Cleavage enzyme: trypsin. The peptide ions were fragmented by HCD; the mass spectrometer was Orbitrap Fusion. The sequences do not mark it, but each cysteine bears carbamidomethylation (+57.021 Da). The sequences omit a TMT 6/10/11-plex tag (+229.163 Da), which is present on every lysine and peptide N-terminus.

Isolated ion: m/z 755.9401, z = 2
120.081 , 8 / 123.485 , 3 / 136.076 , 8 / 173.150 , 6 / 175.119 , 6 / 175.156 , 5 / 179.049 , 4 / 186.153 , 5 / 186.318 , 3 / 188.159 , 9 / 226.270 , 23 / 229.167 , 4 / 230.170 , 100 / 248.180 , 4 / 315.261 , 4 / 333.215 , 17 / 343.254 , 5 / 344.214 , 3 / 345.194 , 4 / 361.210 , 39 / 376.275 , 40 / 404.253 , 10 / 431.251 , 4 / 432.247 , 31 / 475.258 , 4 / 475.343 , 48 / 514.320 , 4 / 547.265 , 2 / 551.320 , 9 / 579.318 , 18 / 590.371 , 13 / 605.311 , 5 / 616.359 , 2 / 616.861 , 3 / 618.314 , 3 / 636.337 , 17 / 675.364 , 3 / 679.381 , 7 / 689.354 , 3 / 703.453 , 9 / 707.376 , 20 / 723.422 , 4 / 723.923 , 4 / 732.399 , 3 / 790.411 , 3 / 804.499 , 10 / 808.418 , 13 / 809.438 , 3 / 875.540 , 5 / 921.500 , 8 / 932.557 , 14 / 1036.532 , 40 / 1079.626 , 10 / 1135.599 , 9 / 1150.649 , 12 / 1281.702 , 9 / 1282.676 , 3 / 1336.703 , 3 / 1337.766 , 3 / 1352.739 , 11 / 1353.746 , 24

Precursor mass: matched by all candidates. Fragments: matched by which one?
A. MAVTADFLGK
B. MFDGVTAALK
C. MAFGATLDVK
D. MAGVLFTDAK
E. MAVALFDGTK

(C)

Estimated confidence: 99%
Identified fragments: imm F 120.081, cleaved tag 230.170, a1 333.215, b1 361.210, y1 376.275, a2 404.253, b2 432.247, y2 475.343, a3 551.320, b3 579.318, y3 590.371, b4 636.337, a5 679.381, b5-H2O 689.354, y4 703.453, b5 707.376, b6-H2O 790.411, y5 804.499, b6 808.418, y6 875.540, b7 921.500, y7 932.557, b8 1036.532, y8 1079.626, b9 1135.599